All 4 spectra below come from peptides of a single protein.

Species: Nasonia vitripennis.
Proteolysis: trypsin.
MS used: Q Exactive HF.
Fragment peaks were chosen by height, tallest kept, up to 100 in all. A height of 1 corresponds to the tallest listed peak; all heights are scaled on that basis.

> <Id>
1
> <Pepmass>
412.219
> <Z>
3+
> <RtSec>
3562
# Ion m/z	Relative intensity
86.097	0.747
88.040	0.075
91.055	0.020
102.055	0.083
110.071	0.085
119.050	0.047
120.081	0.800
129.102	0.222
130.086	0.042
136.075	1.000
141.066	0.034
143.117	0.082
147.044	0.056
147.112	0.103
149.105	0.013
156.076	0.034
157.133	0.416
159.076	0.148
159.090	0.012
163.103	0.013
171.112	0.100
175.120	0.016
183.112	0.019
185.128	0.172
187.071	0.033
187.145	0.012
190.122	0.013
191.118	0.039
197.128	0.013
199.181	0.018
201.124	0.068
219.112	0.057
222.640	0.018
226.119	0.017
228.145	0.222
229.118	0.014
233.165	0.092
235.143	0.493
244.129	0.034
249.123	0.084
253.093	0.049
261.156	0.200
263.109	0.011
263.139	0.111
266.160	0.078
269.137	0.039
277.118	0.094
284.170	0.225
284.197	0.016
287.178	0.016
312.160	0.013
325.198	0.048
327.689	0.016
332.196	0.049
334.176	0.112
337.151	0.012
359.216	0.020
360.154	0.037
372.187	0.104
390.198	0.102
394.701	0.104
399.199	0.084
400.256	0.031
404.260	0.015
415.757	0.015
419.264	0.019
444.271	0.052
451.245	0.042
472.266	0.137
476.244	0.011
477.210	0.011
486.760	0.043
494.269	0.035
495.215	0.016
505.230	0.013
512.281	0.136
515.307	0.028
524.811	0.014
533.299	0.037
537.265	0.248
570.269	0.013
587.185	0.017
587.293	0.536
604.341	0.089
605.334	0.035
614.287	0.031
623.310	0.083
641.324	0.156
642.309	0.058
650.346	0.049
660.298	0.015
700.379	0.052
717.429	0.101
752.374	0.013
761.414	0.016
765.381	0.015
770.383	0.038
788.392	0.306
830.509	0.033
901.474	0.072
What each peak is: 147.11 is y_1, 284.17 is y_2, 399.20 is y_3, 512.28 is y_4, 641.32 is y_5, 788.39 is y_6, 394.70 is y_6(2+), 901.47 is y_7, 451.25 is y_7(2+), 486.76 is y_8(2+), 263.14 is b_2, 334.18 is b_3, 129.10 is y_1-H2O, 130.09 is y_1-NH3, 266.16 is y_2-H2O, 494.27 is y_4-H2O, 623.31 is y_5-H2O, 312.16 is y_5-H2O(2+), 770.38 is y_6-H2O, 235.14 is a_2, 143.12 is internal VA-CO, 157.13 is internal AL-CO, 171.11 is internal VA, 185.13 is internal AL, 201.12 is internal LD-CO, 229.12 is internal LD, 249.12 is internal FE-CO, 253.09 is internal DH, 277.12 is internal FE, 284.20 is internal VAL, 332.20 is internal ALF, 495.22 is internal ELDH, 505.23 is internal FELD, 86.10 is imm L/I, 88.04 is imm D, 102.06 is imm E, 110.07 is imm H, 120.08 is imm F, 136.08 is imm Y
Possible identities:
#1 YVALFELDHK	firm
Probably mixed in: RAPFDLFENK, charge 3, m/z 412.88; its peaks: 228.15 is b_2, 261.16 is y_2, 325.20 is b_3, 390.20 is y_3, 472.27 is b_4, 537.27 is y_4, 587.29 is b_5, 650.35 is y_5, 700.38 is b_6, 765.38 is y_6

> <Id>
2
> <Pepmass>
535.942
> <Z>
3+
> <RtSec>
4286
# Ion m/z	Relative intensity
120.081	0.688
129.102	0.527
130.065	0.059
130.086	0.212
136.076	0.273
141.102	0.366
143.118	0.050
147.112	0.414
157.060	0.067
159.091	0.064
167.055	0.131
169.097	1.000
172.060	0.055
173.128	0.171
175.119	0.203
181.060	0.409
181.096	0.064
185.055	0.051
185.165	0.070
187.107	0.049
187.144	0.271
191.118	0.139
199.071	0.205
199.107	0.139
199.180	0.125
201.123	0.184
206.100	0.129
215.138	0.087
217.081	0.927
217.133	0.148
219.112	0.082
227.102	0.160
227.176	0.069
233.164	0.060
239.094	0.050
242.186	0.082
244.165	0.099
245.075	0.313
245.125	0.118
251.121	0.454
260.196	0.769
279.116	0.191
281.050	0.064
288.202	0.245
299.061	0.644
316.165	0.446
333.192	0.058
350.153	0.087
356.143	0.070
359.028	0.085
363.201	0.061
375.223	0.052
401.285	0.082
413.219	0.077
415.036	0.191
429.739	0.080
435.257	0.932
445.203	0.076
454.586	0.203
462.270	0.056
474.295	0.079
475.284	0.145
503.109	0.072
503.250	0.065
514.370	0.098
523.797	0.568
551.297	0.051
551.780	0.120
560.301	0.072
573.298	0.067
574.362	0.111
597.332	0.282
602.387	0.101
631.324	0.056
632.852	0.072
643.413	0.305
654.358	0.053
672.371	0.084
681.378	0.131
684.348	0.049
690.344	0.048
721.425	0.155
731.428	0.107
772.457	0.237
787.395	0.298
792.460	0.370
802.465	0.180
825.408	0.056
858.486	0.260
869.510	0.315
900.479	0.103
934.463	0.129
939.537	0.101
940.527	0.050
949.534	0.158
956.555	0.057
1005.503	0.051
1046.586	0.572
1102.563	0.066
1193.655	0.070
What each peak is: 147.11 is y_1, 260.20 is y_2, 375.22 is y_3, 474.30 is y_4, 602.39 is y_5, 731.43 is y_6, 802.47 is y_7, 949.53 is y_8, 1046.59 is y_9, 523.80 is y_9(2+), 1193.66 is y_10, 597.33 is y_10(2+), 632.85 is y_11(2+), 681.38 is y_12(2+), 454.59 is y_12(3+), 245.08 is b_2, 129.10 is y_1-H2O, 130.09 is y_1-NH3, 242.19 is y_2-H2O, 672.37 is y_12-H2O(2+), 217.08 is a_2, 316.17 is internal PAF, 413.22 is internal PAFP, 573.30 is internal PFAEK, 631.32 is internal PAFPFA, 120.08 is imm F
Possible identities:
#1 DEPAFPFAEKVDLK	firm
Probably mixed in: LSPEEILLR, charge 2, m/z 535.32; its peaks: 175.12 is y_1, 201.12 is b_2, 288.20 is y_2, 401.29 is y_3, 514.37 is y_4, 643.41 is y_5, 772.46 is y_6, 869.51 is y_7

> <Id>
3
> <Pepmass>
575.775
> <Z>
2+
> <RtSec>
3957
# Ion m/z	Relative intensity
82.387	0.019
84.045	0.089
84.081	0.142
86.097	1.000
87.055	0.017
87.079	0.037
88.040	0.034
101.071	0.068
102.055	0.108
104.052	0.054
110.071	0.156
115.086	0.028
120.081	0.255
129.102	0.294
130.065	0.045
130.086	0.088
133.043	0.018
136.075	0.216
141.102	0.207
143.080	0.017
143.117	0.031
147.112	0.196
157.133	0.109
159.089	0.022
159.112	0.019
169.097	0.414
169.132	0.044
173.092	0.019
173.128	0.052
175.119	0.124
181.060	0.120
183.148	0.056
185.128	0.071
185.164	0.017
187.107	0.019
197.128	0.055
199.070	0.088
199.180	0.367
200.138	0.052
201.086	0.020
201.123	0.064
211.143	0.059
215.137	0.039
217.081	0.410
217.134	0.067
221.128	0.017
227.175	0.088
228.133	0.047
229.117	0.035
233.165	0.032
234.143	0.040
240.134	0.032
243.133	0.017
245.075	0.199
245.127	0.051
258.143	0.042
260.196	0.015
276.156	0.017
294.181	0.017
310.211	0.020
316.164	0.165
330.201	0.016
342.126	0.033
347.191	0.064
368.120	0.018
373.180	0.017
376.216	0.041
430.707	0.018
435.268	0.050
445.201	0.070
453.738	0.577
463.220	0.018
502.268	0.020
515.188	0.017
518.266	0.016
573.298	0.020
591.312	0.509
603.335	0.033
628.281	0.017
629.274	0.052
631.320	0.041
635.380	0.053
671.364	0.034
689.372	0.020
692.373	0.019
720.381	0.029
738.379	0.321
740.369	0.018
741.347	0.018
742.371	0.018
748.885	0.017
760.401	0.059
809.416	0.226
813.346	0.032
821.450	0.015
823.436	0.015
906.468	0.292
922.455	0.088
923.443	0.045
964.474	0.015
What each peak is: 147.11 is y_1, 276.16 is y_2, 347.19 is y_3, 591.31 is y_5, 738.38 is y_6, 809.42 is y_7, 906.47 is y_8, 453.74 is y_8(2+), 245.08 is b_2, 342.13 is b_3, 129.10 is y_1-H2O, 130.09 is y_1-NH3, 258.14 is y_2-H2O, 573.30 is y_5-H2O, 88.04 is a_1, 217.08 is a_2, 316.16 is internal PAF, 631.32 is internal PAFPFA, 84.05 is imm E-H2O, 84.08 is imm K-NH3, 102.06 is imm E, 120.08 is imm F
Possible identities:
#1 DEPAFPFAEK	firm

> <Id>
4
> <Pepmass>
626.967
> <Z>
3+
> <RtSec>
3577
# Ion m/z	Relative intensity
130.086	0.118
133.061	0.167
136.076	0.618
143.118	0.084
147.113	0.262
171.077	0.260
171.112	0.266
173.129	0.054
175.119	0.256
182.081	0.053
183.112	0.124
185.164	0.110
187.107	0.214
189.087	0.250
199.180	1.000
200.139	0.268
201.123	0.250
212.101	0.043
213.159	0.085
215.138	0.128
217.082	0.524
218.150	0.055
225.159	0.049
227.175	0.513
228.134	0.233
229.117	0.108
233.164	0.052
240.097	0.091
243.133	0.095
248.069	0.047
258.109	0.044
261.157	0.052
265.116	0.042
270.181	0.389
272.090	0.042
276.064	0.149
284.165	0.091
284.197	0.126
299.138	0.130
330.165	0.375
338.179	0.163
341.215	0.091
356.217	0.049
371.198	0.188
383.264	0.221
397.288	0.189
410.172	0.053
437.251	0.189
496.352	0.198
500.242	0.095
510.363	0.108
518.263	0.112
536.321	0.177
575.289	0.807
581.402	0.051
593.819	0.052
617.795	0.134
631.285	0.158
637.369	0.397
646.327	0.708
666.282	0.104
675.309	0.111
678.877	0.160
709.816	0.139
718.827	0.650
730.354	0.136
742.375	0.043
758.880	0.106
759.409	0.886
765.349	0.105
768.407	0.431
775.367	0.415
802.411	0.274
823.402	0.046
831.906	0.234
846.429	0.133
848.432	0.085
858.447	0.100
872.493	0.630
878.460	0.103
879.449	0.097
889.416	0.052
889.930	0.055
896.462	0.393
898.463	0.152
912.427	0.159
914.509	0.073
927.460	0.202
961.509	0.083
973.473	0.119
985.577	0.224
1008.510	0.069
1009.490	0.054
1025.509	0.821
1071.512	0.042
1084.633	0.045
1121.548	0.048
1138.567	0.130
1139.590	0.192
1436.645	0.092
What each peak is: 147.11 is y_1, 371.20 is y_3, 500.24 is y_4, 631.29 is y_5, 730.35 is y_6, 858.45 is y_7, 973.47 is y_8, 617.80 is y_10(2+), 675.31 is y_11(2+), 1436.65 is y_12, 718.83 is y_12(2+), 775.37 is y_13(2+), 831.91 is y_14(2+), 889.42 is y_15(2+), 217.08 is b_2, 330.17 is b_3, 130.09 is y_1-NH3, 709.82 is y_12-H2O(2+), 823.40 is y_14-NH3(2+), 189.09 is a_2
Possible identities:
#1 TDLISDNFDKVMESHK	firm
Probably mixed in: ILEQMTVVYR, charge 2, m/z 626.34; its peaks: 175.12 is y_1, 227.18 is b_2, 338.18 is y_2, 356.22 is b_3, 437.25 is y_3, 536.32 is y_4, 637.37 is y_5, 768.41 is y_6, 896.46 is y_7, 1025.51 is y_8

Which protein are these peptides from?
Short-chain dehydrogenase (A0A7M7TBH7).

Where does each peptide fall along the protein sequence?
YVALFELDHK (40-49), TDLISDNFDKVMESHK (76-91), DEPAFPFAEK (250-259), DEPAFPFAEKVDLK (250-263).

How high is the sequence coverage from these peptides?
15% of the sequence (40 out of 266 residues).